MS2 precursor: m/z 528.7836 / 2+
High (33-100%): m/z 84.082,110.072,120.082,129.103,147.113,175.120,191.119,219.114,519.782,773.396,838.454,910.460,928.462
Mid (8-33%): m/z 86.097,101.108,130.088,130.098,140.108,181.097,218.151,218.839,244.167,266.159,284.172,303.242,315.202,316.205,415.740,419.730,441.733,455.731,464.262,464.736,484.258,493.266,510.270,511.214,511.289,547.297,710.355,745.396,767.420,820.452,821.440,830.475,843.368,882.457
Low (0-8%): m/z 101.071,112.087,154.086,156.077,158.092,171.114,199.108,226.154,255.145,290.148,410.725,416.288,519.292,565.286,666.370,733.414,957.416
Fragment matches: y1 +K = 147.113 | y2 +H = 284.172 | y4 +PE = 510.270 | y5 +R = 666.370 | y6 +T = 767.420 | y7 +A = 838.454 | y7 2+ = 419.730 | y8 2+ +F = 493.266 | b2 +AF = 219.114 | b3 +A = 290.148 | b5 +TR = 547.297 | b7 +PE = 773.396 | b8 +H = 910.460 | b8 2+ = 455.731 | y1-H2O = 129.103 | y1-NH3 = 130.088 | y7-H2O = 820.452 | y7-H2O 2+ = 410.725 | y8-H2O 2+ = 484.258 | a2 = 191.119 | a7 = 745.396 | a8 = 882.457 | p-H2O 2+ = 519.782 | immonium K-NH3 = 84.082 | immonium K = 101.108 | immonium H = 110.072 | immonium R-NH3 = 112.087 | immonium F = 120.082
Candidate sequences:
- AFATRPEHK | almost certain
Elemental formula: C47H73N15O13 | Calculated monoisotopic mass: 1055.5512 Da | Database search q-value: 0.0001 | From protein: Caspase-4 (CASP4, P49662) | Protein positions: 190-198 | Observed mass: 1055.553 Da

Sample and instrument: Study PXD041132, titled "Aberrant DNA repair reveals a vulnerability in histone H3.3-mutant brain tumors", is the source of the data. The sample under study is from Homo sapiens. Cleaved with trypsin. Instrument used: Q Exactive HF. Fragmentation used: HCD.